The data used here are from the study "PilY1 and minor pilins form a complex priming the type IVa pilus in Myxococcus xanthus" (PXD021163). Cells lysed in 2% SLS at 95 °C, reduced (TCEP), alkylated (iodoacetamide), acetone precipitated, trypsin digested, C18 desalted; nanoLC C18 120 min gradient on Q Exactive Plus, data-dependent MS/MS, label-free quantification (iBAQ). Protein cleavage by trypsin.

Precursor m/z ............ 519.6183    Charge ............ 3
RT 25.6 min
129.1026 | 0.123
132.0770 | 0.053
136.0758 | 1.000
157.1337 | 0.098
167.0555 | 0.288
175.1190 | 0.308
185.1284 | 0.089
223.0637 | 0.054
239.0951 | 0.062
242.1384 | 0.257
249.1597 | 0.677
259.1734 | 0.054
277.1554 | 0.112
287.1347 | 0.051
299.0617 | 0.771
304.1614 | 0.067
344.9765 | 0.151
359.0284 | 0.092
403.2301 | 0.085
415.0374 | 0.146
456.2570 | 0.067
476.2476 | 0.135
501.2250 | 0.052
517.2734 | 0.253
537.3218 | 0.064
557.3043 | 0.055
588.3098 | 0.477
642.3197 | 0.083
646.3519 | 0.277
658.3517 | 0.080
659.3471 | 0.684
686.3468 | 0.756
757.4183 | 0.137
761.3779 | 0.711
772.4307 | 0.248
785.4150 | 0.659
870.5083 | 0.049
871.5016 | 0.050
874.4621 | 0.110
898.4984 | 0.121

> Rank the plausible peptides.
IRADTEVLAANVER
Certainty: confident, 99%

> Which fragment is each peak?
686.35: b6 | 659.35: y6 | 785.42: b7 | 588.31: y5 | 175.12: y1 | 517.27: y4 | 772.43: y7 | 757.42: a7 | 898.50: b8 | 157.13: int. LA-CO | 185.13: int. LA | 403.23: y3 | 642.32: y6-NH3 | 658.35: a6 | 456.26: b4 | 304.16: y2 | 557.30: b5 | 287.13: y2-NH3 | 871.50: y8 | 870.51: a8

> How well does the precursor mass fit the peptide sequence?
Theory gives m/z 519.6179; the error is then +0.8 ppm.

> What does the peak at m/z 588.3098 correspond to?
The ion y5 gives the peak at m/z 588.3098; it corresponds to the last 5 residues (ANVER), charge 1+.

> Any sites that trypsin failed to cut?
Missed sites: 1, after R2.

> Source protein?
OmpA domain protein (MXAN_5194, Q1D1X6), residues 31 to 44.